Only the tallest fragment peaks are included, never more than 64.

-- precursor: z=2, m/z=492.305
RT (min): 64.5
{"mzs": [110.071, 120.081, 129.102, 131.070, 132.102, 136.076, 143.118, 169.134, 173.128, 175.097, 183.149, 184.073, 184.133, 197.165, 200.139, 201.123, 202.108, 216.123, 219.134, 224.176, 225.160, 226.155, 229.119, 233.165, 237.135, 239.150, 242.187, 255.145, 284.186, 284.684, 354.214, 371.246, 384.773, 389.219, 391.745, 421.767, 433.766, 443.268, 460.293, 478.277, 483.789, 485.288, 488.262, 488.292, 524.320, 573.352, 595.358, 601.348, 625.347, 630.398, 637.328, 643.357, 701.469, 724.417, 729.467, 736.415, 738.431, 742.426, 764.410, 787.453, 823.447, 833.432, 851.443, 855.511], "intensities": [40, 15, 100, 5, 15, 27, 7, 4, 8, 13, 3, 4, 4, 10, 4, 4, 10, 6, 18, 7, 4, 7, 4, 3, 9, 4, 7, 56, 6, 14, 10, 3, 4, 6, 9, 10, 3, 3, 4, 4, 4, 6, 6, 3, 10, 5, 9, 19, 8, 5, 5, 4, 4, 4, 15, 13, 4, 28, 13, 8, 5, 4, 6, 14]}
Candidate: KLFAGLVHV, probability 99%
Molecular formula: C48H78N12O10
Theoretical neutral mass: 982.5964 Da
Explained intensity: 38%
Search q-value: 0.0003
Stretches of unproven order: G5-L6
Assignments:
255.145: y2
110.071: imm. H
742.426: y7
120.081: imm. F
729.467: b7
855.511: y8
354.214: y3
524.320: y5
595.358: y6
237.135: y2-H2O
242.187: b2
224.176: b2-H2O
389.219: int. LFAG
630.398: b6
225.160: b2-NH3
701.469: a7
460.293: b4
483.789: p-NH3 2+
443.268: b4-NH3
433.766: b8 2+
371.246: b3-H2O

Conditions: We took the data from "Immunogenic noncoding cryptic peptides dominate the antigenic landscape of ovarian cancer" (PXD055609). Organism: Homo sapiens. The study asks whether HLA class I presents immunogenic cryptic peptides from noncoding genomic regions in ovarian cancer. HLA-I immunopeptidomics combined with RNA sequencing was applied to five metastatic ovarian tumors, and prioritized cryptic peptides were tested for stimulation of autologous CD8+ T cells. Sample details: clinical group: metastatic ovarian cancer; extract: HLA class I immunopeptidome. Enzyme field: none; sample not digested. MS2 spectra: HCD, acquired on Orbitrap Eclipse.